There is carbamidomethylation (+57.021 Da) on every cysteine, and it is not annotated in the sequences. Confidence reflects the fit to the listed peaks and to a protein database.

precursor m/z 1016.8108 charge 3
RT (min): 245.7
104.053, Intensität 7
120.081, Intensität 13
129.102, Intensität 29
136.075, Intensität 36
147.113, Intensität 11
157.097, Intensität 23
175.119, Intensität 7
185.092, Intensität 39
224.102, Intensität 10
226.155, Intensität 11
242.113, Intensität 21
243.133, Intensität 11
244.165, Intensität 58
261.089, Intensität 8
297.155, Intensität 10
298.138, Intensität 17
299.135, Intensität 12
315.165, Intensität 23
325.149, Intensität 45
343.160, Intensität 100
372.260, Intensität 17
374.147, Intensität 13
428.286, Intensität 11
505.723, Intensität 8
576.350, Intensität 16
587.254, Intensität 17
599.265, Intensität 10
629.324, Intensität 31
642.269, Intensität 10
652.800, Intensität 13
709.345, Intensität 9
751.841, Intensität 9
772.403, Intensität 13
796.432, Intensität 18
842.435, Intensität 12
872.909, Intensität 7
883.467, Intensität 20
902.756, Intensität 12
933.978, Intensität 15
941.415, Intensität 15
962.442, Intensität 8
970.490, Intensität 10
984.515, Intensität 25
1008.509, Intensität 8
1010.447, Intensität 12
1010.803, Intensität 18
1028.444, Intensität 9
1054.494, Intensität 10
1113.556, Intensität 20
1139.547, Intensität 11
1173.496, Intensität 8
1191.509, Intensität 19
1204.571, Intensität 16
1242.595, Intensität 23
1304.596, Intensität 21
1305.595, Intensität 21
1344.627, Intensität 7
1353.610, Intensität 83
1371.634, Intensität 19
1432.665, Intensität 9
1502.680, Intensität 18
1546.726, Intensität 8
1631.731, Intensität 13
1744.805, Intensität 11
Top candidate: PSGTPSDEGISYILEMEEETSGYGFKPK - confident, 99%
Modified residues: none | Calculated monoisotopic mass: 3047.3958 Da | Precursor error: +4.9 ppm | Share of listed intensity explained: 80% | Bonds covered: 21 of 27 | Observed mass: 3047.411 Da | Order taken from the database: P1-S2, P5-D7, G9-I10, G22-Y23, G24-F25
Fragment matches: 343.160 (b4) | 1353.610 (y24^2+) | 244.165 (y2) | 325.149 (b4-H2O) | 185.092 (b2) | 136.075 (imm(Y)) | 129.102 (y1-H2O) | 984.515 (y9) | 315.165 (a4) | 157.097 (a2) | 1242.595 (y11) | 242.113 (b3) | 1305.595 (b13 isotope) | 1304.596 (b13) | 1113.556 (y10) | 883.467 (y8) | 1371.634 (y12) | 1191.509 (b12) | 1502.680 (y13) | 796.432 (y7) | 1010.803 (p-H2O^3+) | 372.260 (y3) | 576.350 (y5) | 941.415 (b10) | 1631.731 (y14) | 120.081 (imm(F)) | 1010.447 (b11-H2O) | 226.155 (y2-H2O) | 1744.805 (y15) | 147.113 (y1) | 243.133 (int LE) | 1139.547 (y20^2+) | 642.269 (b7) | 1054.494 (y18^2+) | 224.102 (b3-H2O) | 599.265 (int PSDEGI) | 1028.444 (b11) | 751.841 (y13^2+) | 1432.665 (y26^2+) | 1546.726 (b15) | 1173.496 (b12-H2O) | 261.089 (int EM) | 104.053 (imm(M)) | 1344.627 (y24-H2O^2+) | 872.909 (y15^2+)

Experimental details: The sample analysed here came from Homo sapiens. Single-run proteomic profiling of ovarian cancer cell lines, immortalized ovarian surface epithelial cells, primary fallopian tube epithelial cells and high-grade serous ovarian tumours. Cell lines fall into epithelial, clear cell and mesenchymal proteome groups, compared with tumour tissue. Recorded for this sample: material: primary fallopian tube epithelial cells. Digestion protease: trypsin. The technique used to fragment the peptides was HCD.